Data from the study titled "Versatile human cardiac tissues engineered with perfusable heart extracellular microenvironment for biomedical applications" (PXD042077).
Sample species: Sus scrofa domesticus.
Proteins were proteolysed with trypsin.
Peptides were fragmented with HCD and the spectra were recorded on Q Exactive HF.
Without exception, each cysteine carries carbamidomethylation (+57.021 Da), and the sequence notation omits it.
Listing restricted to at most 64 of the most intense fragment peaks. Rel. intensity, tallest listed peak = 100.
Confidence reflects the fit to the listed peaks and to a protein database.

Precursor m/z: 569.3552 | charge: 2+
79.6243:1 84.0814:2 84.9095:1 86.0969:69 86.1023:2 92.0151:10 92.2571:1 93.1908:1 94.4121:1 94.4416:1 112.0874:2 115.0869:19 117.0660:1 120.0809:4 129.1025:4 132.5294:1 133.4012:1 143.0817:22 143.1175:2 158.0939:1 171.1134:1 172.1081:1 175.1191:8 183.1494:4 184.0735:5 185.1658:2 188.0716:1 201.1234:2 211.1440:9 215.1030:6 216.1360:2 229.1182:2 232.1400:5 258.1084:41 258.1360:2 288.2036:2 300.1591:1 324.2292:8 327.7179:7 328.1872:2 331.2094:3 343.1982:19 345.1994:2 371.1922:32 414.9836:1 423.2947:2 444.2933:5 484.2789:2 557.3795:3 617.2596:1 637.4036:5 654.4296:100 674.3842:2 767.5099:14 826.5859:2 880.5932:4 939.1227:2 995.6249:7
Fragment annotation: y1 = 175.1191 | y2 = 232.1400 | y3 = 331.2094 | y4 = 444.2933 | y5 = 557.3795 | y6 = 654.4296 | y6 2+ = 327.7179 | y7 = 767.5099 | y8 = 880.5932 | y9 = 995.6249 | b1 = 143.0817 | b2 = 258.1084 | b3 = 371.1922 | b4 = 484.2789 | y1-NH3 = 158.0939 | y6-NH3 = 637.4036 | a1 = 115.0869 | a3 = 343.1982 | internal LP-CO = 183.1494 | internal DL-CO = 201.1234 | internal LP = 211.1440 | internal DL = 229.1182 | internal LLP = 324.2292 | internal PLLV = 423.2947 | immonium L/I = 86.0969 | immonium R-NH3 = 112.0874
Possible identities:
1) [Carbamyl]-VDLLPLLVGR 0.85
Modified residues: carbamylation on the N-terminus
Chemical formula: C52H92N14O14
Error: +3.6 ppm
Bond coverage: 9 of 9
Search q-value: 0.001
Measured neutral mass: 1136.696 Da